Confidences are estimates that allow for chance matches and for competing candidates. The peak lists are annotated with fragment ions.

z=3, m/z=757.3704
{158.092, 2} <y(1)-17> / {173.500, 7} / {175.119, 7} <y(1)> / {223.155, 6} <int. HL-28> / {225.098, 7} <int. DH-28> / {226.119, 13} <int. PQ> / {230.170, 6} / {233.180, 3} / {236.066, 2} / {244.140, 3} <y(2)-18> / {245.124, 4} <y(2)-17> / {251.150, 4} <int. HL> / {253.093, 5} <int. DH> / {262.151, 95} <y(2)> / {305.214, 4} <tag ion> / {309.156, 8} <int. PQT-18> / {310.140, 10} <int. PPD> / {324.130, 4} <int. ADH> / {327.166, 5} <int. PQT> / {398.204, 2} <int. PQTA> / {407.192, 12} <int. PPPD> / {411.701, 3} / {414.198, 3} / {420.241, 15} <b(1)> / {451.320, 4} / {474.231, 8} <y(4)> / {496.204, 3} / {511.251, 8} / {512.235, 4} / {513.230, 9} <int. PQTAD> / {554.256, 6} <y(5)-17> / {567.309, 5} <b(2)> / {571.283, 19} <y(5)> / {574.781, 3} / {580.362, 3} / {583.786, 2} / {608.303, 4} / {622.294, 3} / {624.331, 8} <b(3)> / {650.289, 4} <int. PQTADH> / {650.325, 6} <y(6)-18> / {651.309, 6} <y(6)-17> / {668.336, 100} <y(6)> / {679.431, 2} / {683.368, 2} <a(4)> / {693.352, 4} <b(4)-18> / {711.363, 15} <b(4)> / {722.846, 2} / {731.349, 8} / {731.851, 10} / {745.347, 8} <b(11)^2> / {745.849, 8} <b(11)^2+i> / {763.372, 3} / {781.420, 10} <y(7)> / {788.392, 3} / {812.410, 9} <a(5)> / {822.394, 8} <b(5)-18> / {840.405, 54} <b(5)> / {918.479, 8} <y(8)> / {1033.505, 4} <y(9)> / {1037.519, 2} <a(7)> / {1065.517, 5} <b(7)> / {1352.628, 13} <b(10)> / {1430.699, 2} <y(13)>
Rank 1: (tmtpro)-DFGSEPQTADHLPPPDSR (confident)
Chemical formula: C92[13C]7H149N25[15N]2O34
Error: -1.9 ppm
Residues the ladder does not order: P6-Q7, T8-A9, P15-D16

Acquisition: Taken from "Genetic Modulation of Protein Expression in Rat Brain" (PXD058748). Sample origin: Rattus norvegicus. The sample: material: whole brain. Proteolysis: trypsin. How were the spectra acquired? On Orbitrap Fusion, using HCD.